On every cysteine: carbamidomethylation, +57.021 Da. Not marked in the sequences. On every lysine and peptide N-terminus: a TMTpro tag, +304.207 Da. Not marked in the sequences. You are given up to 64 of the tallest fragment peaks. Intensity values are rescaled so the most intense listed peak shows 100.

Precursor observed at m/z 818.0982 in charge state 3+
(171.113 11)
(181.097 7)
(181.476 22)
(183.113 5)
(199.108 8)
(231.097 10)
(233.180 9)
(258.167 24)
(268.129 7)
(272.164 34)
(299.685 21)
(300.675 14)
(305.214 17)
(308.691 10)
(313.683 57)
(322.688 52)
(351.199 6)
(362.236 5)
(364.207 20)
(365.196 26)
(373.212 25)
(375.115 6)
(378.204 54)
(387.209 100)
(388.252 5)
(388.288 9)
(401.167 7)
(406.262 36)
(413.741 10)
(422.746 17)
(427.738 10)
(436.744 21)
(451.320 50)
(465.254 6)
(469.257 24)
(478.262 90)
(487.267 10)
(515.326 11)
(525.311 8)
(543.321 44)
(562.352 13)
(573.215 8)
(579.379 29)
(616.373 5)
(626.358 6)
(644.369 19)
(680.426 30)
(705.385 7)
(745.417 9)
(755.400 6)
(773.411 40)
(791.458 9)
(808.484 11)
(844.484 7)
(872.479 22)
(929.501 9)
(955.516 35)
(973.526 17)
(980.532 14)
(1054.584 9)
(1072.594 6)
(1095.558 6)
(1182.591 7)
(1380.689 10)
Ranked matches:
1) THTEVTVPTSN[Deamidated]GDQTQK - 99%
Modifications: deamidation on N11
Chemical formula: C91[13C]14H172N24[15N]4O38
Precursor mass error: -0.4 ppm
Bonds covered: 14 of 16
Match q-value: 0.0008
Protein match: Protein 4.1 (Epb41, P48193)
Residues the ladder does not order: P8-T9, G12-D13
Fragment assignments: 171.113 int(PT-CO); 181.097 int(PT-H2O); 199.108 int(PT); 231.097 int(TE); 272.164 b2 2+; 305.214 intact tag; 313.683 b3-H2O 2+; 322.688 b3 2+; 375.115 int(SN[Deamidated]GD); 378.204 b4-H2O 2+; 387.209 b4 2+; 401.167 int(PTSN[Deamidated]); 406.262 b1; 427.738 b5-H2O 2+; 436.744 b5 2+; 451.320 y1; 478.262 b6-H2O 2+; 487.267 b6 2+; 515.326 a2; 525.311 b2-H2O; 543.321 b2; 562.352 y2-NH3; 573.215 int(PTSN[Deamidated]GD); 579.379 y2; 616.373 a3; 626.358 b3-H2O; 644.369 b3; 680.426 y3; 745.417 a4; 755.400 b4-H2O; 773.411 b4; 791.458 y4-NH3; 808.484 y4; 844.484 a5; 872.479 b5; 955.516 b6-H2O; 973.526 b6; 980.532 y6; 1054.584 b7-H2O; 1072.594 b7; 1095.558 y7; 1182.591 y8; 1380.689 y10

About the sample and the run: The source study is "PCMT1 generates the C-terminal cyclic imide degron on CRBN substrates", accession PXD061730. Organisms in this study: Homo sapiens and Mus musculus. Proteins were proteolysed with trypsin. Instrument = Orbitrap Eclipse; fragmentation = HCD.